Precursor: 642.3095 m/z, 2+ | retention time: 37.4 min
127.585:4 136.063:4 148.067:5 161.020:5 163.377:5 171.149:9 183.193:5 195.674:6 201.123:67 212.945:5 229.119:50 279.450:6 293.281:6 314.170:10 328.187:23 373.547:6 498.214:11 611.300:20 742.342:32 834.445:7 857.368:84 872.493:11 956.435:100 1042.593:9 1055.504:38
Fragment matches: 498.214 y3 +C[Carbamidomethyl]YR; 611.300 y4 +I; 742.342 y5 +M; 857.368 y6 +D; 956.435 y7 +V; 1055.504 y8 +V; 229.119 b2 +DI; 328.187 b3 +V; 201.123 a2; 314.170 VVD internal
Plausible peptides:
1. DIVVDMIC[Carbamidomethyl]YR, probability 99%
Modifications: carbamidomethylation on C8
Precursor mass error: -0.4 ppm
Share of listed intensity explained: 82%
Bonds covered: 6 of 9
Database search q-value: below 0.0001
From protein: Multifunctional 2-oxoglutarate metabolism enzyme (kgd, A0A0D8FS52)
Taxon: Ferrimicrobium acidiphilum
Neutral mass: 1282.604 Da
Order taken from the database: D1-I2, C8-R10

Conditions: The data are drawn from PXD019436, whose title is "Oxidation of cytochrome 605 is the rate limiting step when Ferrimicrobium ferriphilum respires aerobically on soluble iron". Organism(s): Ferrimicrobium acidiphilum DSM 19497. Conditions of this sample: strain: DSM 19497; material: cells. The peptides result from digestion with trypsin. Acquisition: HCD on Orbitrap Fusion.